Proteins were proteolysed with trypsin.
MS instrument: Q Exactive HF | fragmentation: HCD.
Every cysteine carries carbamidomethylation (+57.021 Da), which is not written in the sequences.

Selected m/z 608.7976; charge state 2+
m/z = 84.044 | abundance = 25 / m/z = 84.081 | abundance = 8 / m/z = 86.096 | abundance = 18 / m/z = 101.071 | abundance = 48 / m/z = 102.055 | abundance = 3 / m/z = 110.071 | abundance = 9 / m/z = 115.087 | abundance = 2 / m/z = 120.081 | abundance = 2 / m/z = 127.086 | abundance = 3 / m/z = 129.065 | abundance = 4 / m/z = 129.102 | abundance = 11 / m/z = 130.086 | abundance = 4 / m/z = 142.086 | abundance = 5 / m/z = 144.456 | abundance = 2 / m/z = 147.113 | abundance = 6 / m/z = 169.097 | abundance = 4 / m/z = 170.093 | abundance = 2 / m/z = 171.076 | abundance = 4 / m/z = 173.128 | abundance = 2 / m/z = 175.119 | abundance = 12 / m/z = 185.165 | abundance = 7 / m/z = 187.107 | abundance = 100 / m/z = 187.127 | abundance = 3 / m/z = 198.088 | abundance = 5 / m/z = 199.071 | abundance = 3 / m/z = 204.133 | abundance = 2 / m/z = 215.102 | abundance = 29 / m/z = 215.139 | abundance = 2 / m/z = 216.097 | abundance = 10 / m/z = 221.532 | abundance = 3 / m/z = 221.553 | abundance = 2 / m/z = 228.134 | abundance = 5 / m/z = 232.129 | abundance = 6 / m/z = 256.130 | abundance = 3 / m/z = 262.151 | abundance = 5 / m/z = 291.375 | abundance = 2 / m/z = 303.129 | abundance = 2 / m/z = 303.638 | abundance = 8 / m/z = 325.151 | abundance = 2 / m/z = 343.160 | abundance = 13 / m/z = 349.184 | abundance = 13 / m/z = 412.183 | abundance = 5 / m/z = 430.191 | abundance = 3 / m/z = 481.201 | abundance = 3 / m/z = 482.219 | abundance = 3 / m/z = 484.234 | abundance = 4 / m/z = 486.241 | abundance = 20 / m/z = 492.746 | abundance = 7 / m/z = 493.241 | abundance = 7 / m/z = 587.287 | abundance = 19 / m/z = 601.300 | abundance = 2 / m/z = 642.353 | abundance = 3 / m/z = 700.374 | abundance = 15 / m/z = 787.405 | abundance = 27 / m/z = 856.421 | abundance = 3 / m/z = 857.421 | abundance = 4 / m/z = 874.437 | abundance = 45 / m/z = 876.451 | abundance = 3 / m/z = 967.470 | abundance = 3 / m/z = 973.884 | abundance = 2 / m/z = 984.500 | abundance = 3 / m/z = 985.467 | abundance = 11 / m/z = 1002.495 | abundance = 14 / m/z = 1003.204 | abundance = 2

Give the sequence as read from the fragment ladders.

Precursor at m/z 608.7976 and 2+, hence neutral mass 1215.581 Da.

y ions read from the C-terminal end; the starting point is water plus a proton (19.018):
y1 175.119: +156.101 = R
y2 262.151: +87.032 = S
y3 349.184: +87.033 = S
y4 486.241: +137.057 = H
y5 587.287: +101.046 = T
y6 700.374: +113.087 = L/I
y7 787.405: +87.031 = S
y8 874.437: +87.032 = S
y9 1002.495: +128.058 = Q
MH+ exceeds the last y ion by 214.09, corresponding to a mass that would fit D + V

The b ladder begins at 1.007 (a proton) and is read from the N-terminus:
b2 215.102: +214.095 = a mass that would fit D + V
b3 343.160: +128.058 = Q
b4 430.191: +87.031 = S

That gives <214.095>QSSLTHSSR; these steps do not settle the rest. Mass does not tell L from I, so L stands for either.

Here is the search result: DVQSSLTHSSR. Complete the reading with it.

DV accounts for the 214.095 gap (calc. 214.095).
Total: 1215.584 Da calculated, 1215.581 Da from the precursor.

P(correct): 99%
Peak annotations: 84.044 [Q-NH3 immonium], 86.096 [L/I immonium], 101.071 [Q immonium], 110.071 [H immonium], 175.119 [y_1], 187.107 [a_2], 198.088 [internal QS-H2O], 215.102 [b_2], 215.139 [internal LT], 216.097 [internal QS], 228.134 [internal VQ], 262.151 [y_2], 303.129 [internal QSS], 325.151 [b_3-H2O], 343.160 [b_3], 349.184 [y_3], 412.183 [b_4-H2O], 430.191 [b_4], 486.241 [y_4], 492.746 [y_9-H2O²⁺], 493.241 [y_9-NH3²⁺], 587.287 [y_5], 700.374 [y_6], 787.405 [y_7], 856.421 [y_8-H2O], 874.437 [y_8], 985.467 [y_9-NH3], 1002.495 [y_9]